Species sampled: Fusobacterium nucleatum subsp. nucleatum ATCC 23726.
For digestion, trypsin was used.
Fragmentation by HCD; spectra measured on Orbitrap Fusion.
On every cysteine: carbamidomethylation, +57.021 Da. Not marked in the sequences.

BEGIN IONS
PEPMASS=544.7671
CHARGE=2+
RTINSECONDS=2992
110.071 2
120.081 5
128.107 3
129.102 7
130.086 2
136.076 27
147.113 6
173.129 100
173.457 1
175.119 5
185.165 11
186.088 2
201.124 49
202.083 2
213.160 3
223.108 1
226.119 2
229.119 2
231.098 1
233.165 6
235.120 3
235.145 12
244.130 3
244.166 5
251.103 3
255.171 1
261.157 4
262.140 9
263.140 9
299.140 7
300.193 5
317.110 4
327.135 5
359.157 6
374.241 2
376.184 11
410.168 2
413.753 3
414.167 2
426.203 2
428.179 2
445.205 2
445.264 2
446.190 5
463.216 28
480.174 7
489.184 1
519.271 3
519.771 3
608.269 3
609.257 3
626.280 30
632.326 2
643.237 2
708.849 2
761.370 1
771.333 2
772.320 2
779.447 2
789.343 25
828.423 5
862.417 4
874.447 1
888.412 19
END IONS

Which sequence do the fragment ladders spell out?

The uncharged mass of the precursor at m/z 544.7671 (2+) is 1087.520 Da.

y ladder (C-terminus first), start = water + proton (19.018):
y1 147.113: +128.095 = K
y2 262.140: +115.027 = D
y3 376.184: +114.044 = N
y4 463.216: +87.032 = S
y5 626.280: +163.064 = Y
y6 789.343: +163.063 = Y
y7 888.412: +99.069 = V
Between the last y ion and the whole peptide (MH+): 200.11 = a gap (could be L/I + S, or T + V, in either order)

With a proton (1.007) as the starting point, the b ladder from the N-terminus reads:
b2 201.124: +200.117 = a gap (could be L/I + S, or T + V, in either order)
b3 300.193: +99.069 = V

Together the steps give <200.117>VYYSNDK, with each open stretch written as its mass.

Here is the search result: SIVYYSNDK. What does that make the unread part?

SI weighs 200.116, for the gap of 200.117.
The peptide's calculated mass is 1087.519 Da.

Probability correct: 99%
Fragment annotation: a_2 (173.129) | b_2 (201.124) | y_5 (626.280) | y_4 (463.216) | imm(Y) (136.076) | y_6 (789.343) | y_7 (888.412) | int VY-CO (235.145) | int IV-CO (185.165) | y_3 (376.184) | y_2 (262.140) | int VY (263.140) | y_1-H2O (129.102) | int YY-CO (299.140) | int YSND (480.174) | y_1 (147.113) | y_3-NH3 (359.157) | y_4-NH3 (446.190) | b_3 (300.193) | int YY (327.135) | int SND (317.110) | int YS (251.103) | y_5-NH3 (609.257) | y_5-H2O (608.269) | int IV (213.160) | y_2-H2O (244.130) | y_4-H2O (445.205) | y_1-NH3 (130.086) | int VYY (426.203) | int YYS (414.167) | y_6-H2O (771.333) | y_6-NH3 (772.320) | int SN (202.083) | y_4-H2O²⁺ (223.108)